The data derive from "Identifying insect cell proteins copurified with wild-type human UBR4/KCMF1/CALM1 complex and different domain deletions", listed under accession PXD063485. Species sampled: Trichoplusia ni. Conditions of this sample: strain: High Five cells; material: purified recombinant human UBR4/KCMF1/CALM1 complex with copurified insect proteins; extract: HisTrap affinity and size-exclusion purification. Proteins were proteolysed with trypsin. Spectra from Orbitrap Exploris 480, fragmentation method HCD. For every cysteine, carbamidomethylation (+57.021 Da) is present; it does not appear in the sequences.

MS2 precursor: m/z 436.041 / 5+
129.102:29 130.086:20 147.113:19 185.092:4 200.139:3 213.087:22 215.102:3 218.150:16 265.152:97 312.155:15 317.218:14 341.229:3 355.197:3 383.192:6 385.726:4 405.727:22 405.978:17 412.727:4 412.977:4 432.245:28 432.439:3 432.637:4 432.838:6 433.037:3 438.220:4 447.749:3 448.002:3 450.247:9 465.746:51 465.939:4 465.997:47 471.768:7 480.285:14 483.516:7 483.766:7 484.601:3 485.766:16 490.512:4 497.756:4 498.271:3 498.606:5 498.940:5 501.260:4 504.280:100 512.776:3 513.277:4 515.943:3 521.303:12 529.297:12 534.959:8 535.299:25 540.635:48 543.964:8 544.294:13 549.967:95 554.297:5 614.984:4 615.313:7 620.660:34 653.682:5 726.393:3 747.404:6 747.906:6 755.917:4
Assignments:
y1 +K	147.113
y2 +A	218.150
y3 +V	317.218
y4 +D	432.245
y5 +P	529.297
y5++	265.152
y9++	497.756
y10++ +L	554.297
b3 +RAL	341.229
b4 +C	501.260
b6++ +IR	385.726
b7++ +E	450.247
b8++ +A	485.766
b9++ +V	535.299
b12+++ +LGR	465.939
b13++ +D	755.917
b13+++	504.280
b14+++ +H	549.967
b16+++ +PD	620.660
b17+++ +V	653.682
y1-H2O	129.102
y1-NH3	130.086
y2-H2O	200.139
b13-NH3++	747.404
precursor-H2O^5	432.439
precursor-NH3^5	432.637
int(PD-CO)	185.092
int(PD)	213.087
int(DV)	215.102
int(PDV)	312.155
int(PDVA)	383.192
precursor-NH3^5 isotope	432.838
precursor-NH3^5 2nd isotope	433.037
b13-NH3++ isotope	747.906
Proposed peptide: RALCIREAVLGRDHPDVAK, secure
PTMs: only the fixed ones | Share of listed intensity explained: 66%